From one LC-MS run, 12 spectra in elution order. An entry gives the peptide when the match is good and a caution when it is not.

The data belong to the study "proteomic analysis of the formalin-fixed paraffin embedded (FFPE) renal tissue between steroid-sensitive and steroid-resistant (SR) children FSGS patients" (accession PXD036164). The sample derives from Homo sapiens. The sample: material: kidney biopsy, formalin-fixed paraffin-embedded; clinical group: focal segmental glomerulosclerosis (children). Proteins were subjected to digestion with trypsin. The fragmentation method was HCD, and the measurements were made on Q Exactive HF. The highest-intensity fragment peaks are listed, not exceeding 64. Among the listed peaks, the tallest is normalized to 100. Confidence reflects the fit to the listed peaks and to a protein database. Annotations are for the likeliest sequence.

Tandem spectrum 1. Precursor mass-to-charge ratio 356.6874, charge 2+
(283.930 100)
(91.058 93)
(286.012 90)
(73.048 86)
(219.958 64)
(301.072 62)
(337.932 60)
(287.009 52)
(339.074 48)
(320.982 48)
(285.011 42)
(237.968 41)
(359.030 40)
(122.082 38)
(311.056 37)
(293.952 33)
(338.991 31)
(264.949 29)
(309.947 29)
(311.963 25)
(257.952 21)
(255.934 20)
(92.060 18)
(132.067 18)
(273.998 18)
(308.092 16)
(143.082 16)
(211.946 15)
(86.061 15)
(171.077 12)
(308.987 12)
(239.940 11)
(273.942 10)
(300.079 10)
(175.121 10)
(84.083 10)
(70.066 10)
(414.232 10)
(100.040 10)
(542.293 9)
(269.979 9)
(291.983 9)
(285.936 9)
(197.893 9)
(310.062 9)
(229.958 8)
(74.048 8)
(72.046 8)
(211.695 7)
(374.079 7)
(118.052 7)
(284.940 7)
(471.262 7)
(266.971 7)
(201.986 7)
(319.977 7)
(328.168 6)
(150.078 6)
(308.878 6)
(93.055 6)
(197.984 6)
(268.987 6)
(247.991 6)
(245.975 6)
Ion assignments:
542.293: y_6
171.077: b_1 +(+42.01)-Q
143.082: a_1
70.066: immonium P
Proposed sequence: (+42.01)-QPPGGSK
Match probability: 60%
Other contenders: none of these, probability 40%

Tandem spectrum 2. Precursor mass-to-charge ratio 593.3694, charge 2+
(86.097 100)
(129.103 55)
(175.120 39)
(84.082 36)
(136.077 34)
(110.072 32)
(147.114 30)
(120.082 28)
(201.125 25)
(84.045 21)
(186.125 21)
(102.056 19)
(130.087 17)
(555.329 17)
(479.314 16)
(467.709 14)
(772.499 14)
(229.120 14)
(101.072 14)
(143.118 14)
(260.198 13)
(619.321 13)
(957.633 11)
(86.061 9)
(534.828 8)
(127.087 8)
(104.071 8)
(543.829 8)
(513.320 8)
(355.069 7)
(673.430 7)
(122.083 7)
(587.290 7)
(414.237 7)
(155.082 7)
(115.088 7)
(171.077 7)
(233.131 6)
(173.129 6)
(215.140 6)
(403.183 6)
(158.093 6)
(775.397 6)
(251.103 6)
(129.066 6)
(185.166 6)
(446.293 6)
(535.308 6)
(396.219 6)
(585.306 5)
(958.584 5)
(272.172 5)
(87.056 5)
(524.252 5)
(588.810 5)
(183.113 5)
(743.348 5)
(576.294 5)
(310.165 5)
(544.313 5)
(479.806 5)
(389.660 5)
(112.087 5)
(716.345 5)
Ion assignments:
147.114: y_1 +K
260.198: y_2 +L
446.293: y_4 +SV
673.430: y_6 +QV
772.499: y_7 +V
479.314: y_9++ +GK
543.829: y_10++ +E
229.120: b_2 +VE
414.237: b_4 +GK
129.103: y_1-H2O
130.087: y_1-NH3
534.828: y_10-H2O++
201.125: a_2
84.045: immonium E-H2O
84.082: immonium K-NH3
86.097: immonium L/I
101.072: immonium Q
102.056: immonium E
Proposed sequence: VEGKVQVSVLK
Match probability: 99%
Other contenders: n/a

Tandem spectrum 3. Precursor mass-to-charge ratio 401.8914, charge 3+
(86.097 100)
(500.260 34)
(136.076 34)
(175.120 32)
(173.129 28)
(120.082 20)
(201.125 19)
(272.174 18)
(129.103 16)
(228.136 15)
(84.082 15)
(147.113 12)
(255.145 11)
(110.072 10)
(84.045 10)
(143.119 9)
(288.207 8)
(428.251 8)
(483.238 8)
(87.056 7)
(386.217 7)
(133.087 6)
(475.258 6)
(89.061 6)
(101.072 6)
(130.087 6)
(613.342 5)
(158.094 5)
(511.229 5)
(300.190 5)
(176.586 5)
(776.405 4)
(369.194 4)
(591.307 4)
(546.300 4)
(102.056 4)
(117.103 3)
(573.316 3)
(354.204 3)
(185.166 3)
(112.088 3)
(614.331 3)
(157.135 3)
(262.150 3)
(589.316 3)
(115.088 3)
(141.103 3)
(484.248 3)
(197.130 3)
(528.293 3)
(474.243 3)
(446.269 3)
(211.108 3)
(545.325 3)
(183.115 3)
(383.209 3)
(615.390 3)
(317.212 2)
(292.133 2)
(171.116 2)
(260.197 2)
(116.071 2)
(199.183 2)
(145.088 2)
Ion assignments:
175.120: y_1 +R
272.174: y_2 +P
386.217: y_3 +N
500.260: y_4 +N
613.342: y_5 +L
776.405: y_6 +Y
201.125: b_2 +TV
300.190: b_3 +V
428.251: b_4 +Q
591.307: b_5 +Y
158.094: y_1-NH3
255.145: y_2-NH3
369.194: y_3-NH3
483.238: y_4-NH3
183.115: b_2-H2O
173.129: a_2
228.136: internal VQ
84.045: immonium Q-NH3
86.097: immonium L/I
87.056: immonium N
101.072: immonium Q
112.088: immonium R-NH3
136.076: immonium Y
Proposed sequence: TVVQYLNNPR
Match probability: 99%
Other contenders: n/a

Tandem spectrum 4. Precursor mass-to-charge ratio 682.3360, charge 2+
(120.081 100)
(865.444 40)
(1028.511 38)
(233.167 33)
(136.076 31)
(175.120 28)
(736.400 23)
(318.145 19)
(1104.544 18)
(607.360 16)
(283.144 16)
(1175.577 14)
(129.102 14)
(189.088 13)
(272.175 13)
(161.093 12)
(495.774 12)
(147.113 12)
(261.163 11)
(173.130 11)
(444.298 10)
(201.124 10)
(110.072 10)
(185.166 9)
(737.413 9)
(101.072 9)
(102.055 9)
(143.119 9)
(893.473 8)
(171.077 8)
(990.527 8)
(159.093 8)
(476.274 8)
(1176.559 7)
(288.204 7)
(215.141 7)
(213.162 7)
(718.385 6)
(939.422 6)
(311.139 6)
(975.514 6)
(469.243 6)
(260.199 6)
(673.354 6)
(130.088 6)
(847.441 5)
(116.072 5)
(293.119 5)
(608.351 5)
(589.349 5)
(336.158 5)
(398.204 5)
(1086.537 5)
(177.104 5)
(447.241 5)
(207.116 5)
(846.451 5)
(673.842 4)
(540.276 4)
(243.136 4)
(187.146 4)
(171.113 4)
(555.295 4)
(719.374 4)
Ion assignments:
175.120: y_1 +R
288.204: y_2 +I
444.298: y_4 +GV
607.360: y_5 +Y
736.400: y_6 +E
865.444: y_7 +E
1028.511: y_8 +Y
1175.577: y_9 +F
189.088: b_2 +TS
336.158: b_3 +F
718.385: y_6-H2O
719.374: y_6-NH3
847.441: y_7-H2O
171.077: b_2-H2O
318.145: b_3-H2O
161.093: a_2
185.166: internal VI-CO
213.162: internal VI
283.144: internal FY-CO
311.139: internal FY
102.055: immonium E
120.081: immonium F
136.076: immonium Y
Proposed sequence: TSFYEEYGVIR
Match probability: 99%
Other contenders: n/a

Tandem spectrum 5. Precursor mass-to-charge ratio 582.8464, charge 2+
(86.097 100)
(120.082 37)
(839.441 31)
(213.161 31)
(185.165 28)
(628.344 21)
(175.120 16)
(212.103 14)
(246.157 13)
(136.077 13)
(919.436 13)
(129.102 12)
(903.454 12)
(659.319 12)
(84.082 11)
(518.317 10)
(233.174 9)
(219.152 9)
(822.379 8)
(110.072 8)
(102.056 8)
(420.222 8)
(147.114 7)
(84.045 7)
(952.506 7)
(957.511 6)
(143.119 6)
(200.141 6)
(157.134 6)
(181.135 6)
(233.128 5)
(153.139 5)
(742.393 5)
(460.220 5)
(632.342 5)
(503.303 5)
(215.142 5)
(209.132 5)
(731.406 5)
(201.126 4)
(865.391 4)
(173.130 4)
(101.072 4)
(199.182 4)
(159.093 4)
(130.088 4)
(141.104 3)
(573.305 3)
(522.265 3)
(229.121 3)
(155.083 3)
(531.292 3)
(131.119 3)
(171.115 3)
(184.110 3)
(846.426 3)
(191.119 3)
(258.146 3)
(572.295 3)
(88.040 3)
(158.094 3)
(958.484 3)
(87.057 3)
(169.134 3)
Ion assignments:
175.120: y_1 +R
246.157: y_2 +A
531.292: y_5 +GLD
628.344: y_6 +P
742.393: y_7 +N
839.441: y_8 +P
420.222: y_8++
213.161: b_2 +LV
158.094: y_1-NH3
185.165: a_2
143.119: internal GL-CO
155.083: internal PG
171.115: internal GL
184.110: internal PN-CO
201.126: internal LD-CO
212.103: internal PN
229.121: internal LD
86.097: immonium L/I
87.057: immonium N
88.040: immonium D
Proposed sequence: LVLPNPGLDAR
Match probability: 99%
Other contenders: n/a

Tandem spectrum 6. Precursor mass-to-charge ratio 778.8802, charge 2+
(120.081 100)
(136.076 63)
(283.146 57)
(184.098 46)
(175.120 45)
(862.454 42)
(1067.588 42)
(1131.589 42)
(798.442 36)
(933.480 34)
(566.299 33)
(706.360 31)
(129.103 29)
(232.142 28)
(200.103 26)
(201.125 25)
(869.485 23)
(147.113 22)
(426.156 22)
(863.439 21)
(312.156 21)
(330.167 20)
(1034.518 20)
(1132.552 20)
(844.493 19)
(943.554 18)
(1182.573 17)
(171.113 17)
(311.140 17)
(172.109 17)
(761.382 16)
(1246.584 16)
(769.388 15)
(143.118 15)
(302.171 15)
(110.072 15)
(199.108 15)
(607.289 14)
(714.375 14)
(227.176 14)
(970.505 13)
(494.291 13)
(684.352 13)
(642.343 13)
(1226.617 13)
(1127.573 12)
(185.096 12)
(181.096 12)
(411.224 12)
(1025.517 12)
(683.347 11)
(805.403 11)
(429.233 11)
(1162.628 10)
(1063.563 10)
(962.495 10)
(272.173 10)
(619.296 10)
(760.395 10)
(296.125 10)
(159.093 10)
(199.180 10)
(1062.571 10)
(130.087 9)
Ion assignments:
175.120: y_1 +R
232.142: y_2 +G
607.289: y_5 +M(+15.99)LD
706.360: y_6 +V
862.454: y_8 +GV
933.480: y_9 +A
1131.589: y_11 +PT
566.299: y_11++
311.140: b_2 +FY
869.485: y_9-CH4SO
1067.588: y_11-CH4SO
283.146: a_2
120.081: immonium F
136.076: immonium Y
Proposed sequence: FYDPTAGVVM(+15.99)LDGR
Match probability: 99%
Other contenders: n/a

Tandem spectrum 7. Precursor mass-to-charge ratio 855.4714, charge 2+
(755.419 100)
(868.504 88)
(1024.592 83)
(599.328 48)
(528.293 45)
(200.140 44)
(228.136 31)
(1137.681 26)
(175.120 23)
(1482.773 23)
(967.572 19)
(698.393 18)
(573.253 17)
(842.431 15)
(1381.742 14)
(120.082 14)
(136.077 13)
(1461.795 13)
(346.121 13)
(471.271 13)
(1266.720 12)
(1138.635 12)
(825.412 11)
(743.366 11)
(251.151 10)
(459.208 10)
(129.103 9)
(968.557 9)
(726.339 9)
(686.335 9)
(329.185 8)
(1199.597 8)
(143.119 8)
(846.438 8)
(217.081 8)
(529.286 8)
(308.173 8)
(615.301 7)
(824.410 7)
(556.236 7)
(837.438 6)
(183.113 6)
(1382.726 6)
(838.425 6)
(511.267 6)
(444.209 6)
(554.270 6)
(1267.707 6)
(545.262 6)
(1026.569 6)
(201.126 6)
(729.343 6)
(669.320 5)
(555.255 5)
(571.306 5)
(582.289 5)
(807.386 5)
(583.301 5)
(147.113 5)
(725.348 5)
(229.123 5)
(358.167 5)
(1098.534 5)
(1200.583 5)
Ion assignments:
175.120: y_1 +R
471.271: y_4 +PQA
528.293: y_5 +G
599.328: y_6 +A
698.393: y_7 +V
755.419: y_8 +G
868.504: y_9 +L
967.572: y_10 +V
1024.592: y_11 +G
1137.681: y_12 +L
1266.720: y_13 +E
1381.742: y_14 +D
228.136: b_2 +NI
329.185: b_3 +T
444.209: b_4 +D
573.253: b_5 +E
686.335: b_6 +L
743.366: b_7 +G
842.431: b_8 +V
511.267: y_5-NH3
669.320: b_6-NH3
725.348: b_7-H2O
726.339: b_7-NH3
824.410: b_8-H2O
825.412: b_8-NH3
200.140: a_2
545.262: a_5
217.081: internal TD
459.208: internal ITDE
Proposed sequence: NITDELGVLGVAGPQAR
Match probability: 99%
Other contenders: n/a

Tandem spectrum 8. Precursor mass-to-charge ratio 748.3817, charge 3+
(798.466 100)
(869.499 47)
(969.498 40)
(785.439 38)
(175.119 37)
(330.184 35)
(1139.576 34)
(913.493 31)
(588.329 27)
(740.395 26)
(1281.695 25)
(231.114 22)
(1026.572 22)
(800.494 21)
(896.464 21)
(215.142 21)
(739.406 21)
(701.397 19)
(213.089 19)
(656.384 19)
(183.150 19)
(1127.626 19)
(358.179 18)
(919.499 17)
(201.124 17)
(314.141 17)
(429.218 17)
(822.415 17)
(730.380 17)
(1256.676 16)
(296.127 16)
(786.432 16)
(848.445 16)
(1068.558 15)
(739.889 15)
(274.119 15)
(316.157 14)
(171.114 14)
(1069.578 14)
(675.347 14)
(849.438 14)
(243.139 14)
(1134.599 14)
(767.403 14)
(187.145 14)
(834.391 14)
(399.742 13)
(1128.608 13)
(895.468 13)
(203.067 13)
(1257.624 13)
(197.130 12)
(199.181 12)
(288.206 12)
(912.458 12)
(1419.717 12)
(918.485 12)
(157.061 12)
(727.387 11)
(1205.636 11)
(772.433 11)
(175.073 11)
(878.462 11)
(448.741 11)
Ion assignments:
175.119: y_1 +R
288.206: y_2 +L
588.329: y_4 +WN
701.397: y_5 +I
798.466: y_6 +P
399.742: y_6++
869.499: y_7 +A
1281.695: y_11
171.114: b_2 +AV
Proposed sequence: AVDDGYNVQPDTVAPIWNLR
Match probability: 90%
Other contenders: n/a

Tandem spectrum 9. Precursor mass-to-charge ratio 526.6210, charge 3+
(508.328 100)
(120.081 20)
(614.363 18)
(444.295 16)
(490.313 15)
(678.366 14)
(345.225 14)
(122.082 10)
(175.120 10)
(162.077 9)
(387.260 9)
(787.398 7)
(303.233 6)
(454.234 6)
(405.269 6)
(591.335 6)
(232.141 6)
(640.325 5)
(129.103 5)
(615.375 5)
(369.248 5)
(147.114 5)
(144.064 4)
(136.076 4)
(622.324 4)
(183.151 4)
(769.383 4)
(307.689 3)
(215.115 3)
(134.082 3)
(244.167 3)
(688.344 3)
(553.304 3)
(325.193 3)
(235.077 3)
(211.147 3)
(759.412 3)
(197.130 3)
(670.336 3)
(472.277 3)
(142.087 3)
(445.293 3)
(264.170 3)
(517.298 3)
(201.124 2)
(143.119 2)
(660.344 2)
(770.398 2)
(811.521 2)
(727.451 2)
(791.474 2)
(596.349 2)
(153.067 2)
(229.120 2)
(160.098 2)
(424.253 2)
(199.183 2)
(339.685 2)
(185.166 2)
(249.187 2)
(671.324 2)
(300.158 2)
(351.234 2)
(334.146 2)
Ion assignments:
175.120: y_1 +R
232.141: y_2 +G
345.225: y_3 +I
444.295: y_4 +V
591.335: y_5 +M(+15.99)
678.366: y_6 +S
339.685: y_6++
197.130: b_2 +VP
424.253: b_4 +IN
553.304: b_5 +E
640.325: b_6 +S
787.398: b_7 +F
215.115: y_2-NH3
614.363: y_6-CH4SO
660.344: y_6-H2O
307.689: y_6-CH4SO++
727.451: y_7-CH4SO
622.324: b_6-H2O
769.383: b_7-H2O
759.412: a_7
334.146: internal SM(+15.99)V
454.234: internal PINE
120.081: immonium F
Proposed sequence: VPINESFISM(+15.99)VIGR
Match probability: 99%
Other contenders: n/a

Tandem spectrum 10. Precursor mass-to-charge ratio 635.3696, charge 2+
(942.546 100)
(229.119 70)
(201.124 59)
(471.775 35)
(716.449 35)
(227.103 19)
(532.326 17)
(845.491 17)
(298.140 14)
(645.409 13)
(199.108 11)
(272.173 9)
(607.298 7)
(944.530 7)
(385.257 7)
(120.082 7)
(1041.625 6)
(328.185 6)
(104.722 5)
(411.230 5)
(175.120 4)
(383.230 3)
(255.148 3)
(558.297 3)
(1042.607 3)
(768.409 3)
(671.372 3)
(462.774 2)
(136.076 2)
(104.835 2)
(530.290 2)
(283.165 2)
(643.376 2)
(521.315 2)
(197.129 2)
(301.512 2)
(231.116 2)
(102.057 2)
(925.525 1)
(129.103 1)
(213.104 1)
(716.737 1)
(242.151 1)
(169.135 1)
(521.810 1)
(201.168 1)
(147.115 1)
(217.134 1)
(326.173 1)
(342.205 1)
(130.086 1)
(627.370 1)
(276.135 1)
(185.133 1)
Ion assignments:
175.120: y_1 +R
272.173: y_2 +P
385.257: y_3 +L
532.326: y_4 +F
645.409: y_5 +L
716.449: y_6 +A
845.491: y_7 +E
942.546: y_8 +P
471.775: y_8++
521.315: y_9++ +V
229.119: b_2 +DI
328.185: b_3 +V
255.148: y_2-NH3
925.525: y_8-NH3
462.774: y_8-H2O++
201.124: a_2
169.135: internal VP-CO
197.129: internal VP
199.108: internal PE-CO
227.103: internal PE
298.140: internal PEA
326.173: internal VPE
558.297: internal PEALF
102.057: immonium E
120.082: immonium F
Proposed sequence: DIVPEALFLPR
Match probability: 99%
Other contenders: n/a

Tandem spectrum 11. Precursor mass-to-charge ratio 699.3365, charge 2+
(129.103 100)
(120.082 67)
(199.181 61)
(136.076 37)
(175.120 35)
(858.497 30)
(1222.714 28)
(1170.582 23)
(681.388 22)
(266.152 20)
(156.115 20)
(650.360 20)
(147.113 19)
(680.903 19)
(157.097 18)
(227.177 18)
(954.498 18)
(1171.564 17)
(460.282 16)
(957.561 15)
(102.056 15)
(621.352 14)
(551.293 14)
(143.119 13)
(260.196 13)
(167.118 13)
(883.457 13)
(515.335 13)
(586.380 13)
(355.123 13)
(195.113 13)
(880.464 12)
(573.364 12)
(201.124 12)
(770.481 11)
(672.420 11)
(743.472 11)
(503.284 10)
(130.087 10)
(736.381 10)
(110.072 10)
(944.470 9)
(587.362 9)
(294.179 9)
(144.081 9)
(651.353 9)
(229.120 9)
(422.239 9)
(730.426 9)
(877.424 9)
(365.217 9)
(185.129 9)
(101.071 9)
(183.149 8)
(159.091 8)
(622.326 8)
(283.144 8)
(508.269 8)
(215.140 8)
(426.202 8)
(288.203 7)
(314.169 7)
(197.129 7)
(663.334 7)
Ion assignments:
175.120: y_1 +R
503.284: y_4 +LTN
650.360: y_5 +F
944.470: y_7 +FM(+15.99)
355.123: b_3 +(-17.03)-QQD
880.464: y_7-CH4SO
101.071: immonium Q
120.082: immonium F
Proposed sequence: (-17.03)-QQDVFM(+15.99)FLTNR
Match probability: 90%
Other contenders: n/a

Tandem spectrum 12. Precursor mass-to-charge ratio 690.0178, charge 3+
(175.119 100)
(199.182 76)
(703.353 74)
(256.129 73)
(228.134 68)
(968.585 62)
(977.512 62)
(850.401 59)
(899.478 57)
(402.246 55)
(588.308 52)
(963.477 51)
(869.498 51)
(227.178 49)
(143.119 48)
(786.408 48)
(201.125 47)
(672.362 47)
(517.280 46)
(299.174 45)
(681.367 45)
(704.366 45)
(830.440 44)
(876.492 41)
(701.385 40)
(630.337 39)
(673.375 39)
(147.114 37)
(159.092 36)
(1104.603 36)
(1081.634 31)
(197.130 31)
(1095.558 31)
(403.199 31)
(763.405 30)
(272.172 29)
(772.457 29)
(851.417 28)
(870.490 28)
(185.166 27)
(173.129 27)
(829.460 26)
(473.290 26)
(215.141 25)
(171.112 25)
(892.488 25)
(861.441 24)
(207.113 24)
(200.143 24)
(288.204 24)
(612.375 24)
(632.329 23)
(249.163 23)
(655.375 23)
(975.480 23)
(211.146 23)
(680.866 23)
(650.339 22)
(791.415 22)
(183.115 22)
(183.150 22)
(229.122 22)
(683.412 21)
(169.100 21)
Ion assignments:
175.119: y_1 +R
402.246: y_4 +IGG
517.280: y_5 +D
703.353: y_6 +W
850.401: y_7 +M(+15.99)
963.477: y_8 +I
227.178: b_2 +LL
899.478: y_8-CH4SO
199.182: a_2
228.134: internal IGG
159.092: immonium W
Proposed sequence: LLFSGASDNSIIM(+15.99)WDIGGR
Match probability: 90%
Other contenders: n/a